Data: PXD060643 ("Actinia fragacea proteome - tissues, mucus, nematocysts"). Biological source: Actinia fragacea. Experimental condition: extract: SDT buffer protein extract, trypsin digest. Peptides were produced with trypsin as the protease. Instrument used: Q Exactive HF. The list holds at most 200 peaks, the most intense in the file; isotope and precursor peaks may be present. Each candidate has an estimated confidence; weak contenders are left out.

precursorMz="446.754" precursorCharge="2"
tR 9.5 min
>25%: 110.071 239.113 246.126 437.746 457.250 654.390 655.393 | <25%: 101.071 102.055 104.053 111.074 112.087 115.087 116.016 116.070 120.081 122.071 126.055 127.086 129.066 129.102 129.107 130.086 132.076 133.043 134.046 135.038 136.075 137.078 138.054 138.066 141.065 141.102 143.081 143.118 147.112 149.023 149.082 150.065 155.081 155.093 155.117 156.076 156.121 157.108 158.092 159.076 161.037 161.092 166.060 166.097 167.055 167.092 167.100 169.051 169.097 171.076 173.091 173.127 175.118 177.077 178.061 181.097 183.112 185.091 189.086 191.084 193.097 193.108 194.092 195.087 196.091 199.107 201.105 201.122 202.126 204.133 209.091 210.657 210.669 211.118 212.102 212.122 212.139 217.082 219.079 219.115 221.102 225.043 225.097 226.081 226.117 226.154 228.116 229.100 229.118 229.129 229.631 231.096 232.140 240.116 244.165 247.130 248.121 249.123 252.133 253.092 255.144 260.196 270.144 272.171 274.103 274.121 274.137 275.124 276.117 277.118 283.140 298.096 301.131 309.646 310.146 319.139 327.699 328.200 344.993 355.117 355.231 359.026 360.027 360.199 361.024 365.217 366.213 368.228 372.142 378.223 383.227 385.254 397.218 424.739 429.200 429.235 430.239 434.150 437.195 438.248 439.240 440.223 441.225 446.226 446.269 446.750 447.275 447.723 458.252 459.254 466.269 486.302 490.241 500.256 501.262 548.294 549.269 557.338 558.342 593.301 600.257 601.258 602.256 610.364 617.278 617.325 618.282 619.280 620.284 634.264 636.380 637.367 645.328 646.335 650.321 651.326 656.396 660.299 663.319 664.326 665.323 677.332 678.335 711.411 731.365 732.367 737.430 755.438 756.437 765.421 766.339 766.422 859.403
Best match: HTPATIPR [secure]
Modifications: none
Elemental formula: C39H65N13O11
Bond coverage: 7 of 7
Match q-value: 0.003
Neutral mass: 891.493 Da
Specificity: one end was not made by the enzyme
Residues whose order the peaks leave open: none
Peak assignments:
654.390 → y6
110.071 → immonium H
239.113 → b2
437.746 → parent-H2O 2+
655.393 → y6 M+1
438.248 → parent-H2O 2+ M+1
211.118 → a2
755.438 → y7
255.144 → y2-NH3
175.118 → y1
272.171 → y2
557.338 → y5
240.116 → b2 M+1
270.144 → internal-TPA
756.437 → y7 M+1
327.699 → y6 2+
486.302 → y4
221.102 → b2-H2O
111.074 → immonium H M+1
446.750 → parent 2+
158.092 → y1-NH3
181.097 → internal-TP-H2O
252.133 → internal-TPA-H2O
112.087 → immonium R-NH3
169.097 → internal-PA
636.380 → y6-H2O
383.227 → internal-PATI
656.396 → y6 M+2
155.081 → internal-AT-H2O
385.254 → y3
558.342 → y5 M+1
141.102 → internal-PA-CO
199.107 → internal-TP
378.223 → y7 2+
737.430 → y7-H2O
328.200 → y6 2+ M+1
212.122 → a2 M+1
173.091 → internal-AT
637.367 → y6-NH3
368.228 → y3-NH3
157.108 → y1-H2O
490.241 → b5-H2O